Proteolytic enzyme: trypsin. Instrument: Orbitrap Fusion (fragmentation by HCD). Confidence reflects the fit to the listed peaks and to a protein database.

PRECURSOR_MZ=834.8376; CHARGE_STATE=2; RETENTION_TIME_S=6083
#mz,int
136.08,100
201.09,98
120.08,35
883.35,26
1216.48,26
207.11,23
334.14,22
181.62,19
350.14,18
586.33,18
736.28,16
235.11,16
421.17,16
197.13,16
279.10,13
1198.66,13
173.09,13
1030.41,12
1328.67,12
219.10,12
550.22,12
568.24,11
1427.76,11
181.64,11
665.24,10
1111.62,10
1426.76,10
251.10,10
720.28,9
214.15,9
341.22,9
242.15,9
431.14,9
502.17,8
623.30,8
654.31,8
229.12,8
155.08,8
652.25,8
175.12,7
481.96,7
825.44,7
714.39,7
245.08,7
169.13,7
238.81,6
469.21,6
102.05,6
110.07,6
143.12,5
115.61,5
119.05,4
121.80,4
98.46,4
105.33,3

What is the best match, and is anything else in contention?
1. YAADEDAFFADYAEA (0.99)

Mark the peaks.
219.10 y2, 235.11 b2, 421.17 b4, 550.22 b5, 665.24 b6, 736.28 b7, 883.35 b8, 1030.41 b9, 1216.48 b11, 201.09 y2-H2O, 207.11 a2, 245.08 DE internal, 251.10 DY-CO internal, 279.10 DY internal, 334.14 DAF internal, 350.14 ADY internal, 431.14 ADED internal, 102.05 imm. E, 120.08 imm. F, 136.08 imm. Y

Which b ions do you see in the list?
b2, b4, b5, b6, b7, b8, b9 and b11.

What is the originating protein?
L-ascorbate peroxidase 1, cytosolic (APX1, Q05431), residues 224 to 238 (shared; other genes: 1).